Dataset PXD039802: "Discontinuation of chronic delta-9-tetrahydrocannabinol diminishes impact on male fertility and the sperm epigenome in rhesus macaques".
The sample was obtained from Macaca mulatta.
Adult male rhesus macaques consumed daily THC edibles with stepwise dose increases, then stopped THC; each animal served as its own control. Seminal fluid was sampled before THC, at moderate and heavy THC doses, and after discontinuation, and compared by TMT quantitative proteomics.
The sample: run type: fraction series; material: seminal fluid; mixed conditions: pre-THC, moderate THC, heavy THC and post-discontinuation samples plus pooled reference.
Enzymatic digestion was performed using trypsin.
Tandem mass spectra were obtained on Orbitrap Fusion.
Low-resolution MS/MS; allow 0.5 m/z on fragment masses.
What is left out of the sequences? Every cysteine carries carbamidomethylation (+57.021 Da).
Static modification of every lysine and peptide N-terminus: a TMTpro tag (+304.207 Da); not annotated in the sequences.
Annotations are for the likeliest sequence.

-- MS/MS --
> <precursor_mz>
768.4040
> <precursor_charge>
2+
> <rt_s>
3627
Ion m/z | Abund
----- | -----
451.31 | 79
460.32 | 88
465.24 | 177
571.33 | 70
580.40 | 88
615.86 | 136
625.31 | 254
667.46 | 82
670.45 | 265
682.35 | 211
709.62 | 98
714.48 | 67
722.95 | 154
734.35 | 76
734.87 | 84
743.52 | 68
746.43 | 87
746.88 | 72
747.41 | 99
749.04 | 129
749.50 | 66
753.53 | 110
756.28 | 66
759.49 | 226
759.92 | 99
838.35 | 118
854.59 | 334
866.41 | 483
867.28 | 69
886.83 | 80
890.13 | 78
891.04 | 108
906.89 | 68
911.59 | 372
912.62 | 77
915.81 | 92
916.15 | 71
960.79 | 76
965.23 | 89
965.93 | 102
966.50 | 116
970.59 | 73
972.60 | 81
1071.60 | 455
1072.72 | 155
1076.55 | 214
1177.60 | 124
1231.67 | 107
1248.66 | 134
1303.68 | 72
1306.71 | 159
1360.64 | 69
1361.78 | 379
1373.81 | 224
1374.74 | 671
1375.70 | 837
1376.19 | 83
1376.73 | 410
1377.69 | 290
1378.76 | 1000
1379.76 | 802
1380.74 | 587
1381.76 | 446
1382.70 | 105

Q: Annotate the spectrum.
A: 460.32 = y4, 670.45 = y6 +PL, 854.59 = y8 +PS, 911.59 = y9 +G, 1071.60 = y10 +C, 465.24 = b1 +C, 625.31 = b2 +C, 682.35 = b3 +G, 866.41 = b5 +PS, 1076.55 = b7 +PL, 1177.60 = b8 +T, 1248.66 = b9 +A, 1361.78 = b10 +I, 759.49 = prec-H2O(2+), 867.28 = b5 isotope, 912.62 = y9 isotope, 1072.72 = y10 isotope

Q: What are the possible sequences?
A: {"CCGPSPLTAIR": "very strong, 99%"}

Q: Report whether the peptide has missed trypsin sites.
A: Zero.

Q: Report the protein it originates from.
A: Protein-glutamine gamma-glutamyltransferase 4 (TGM4, A0A5F8AHV0), residues 362 to 372 (shared; other genes: 1).

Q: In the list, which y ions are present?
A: y4, y6, y8, y9 and y10.

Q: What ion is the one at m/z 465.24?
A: m/z 465.24 is labelled b1, which refers to the first residue (C), charge 1+.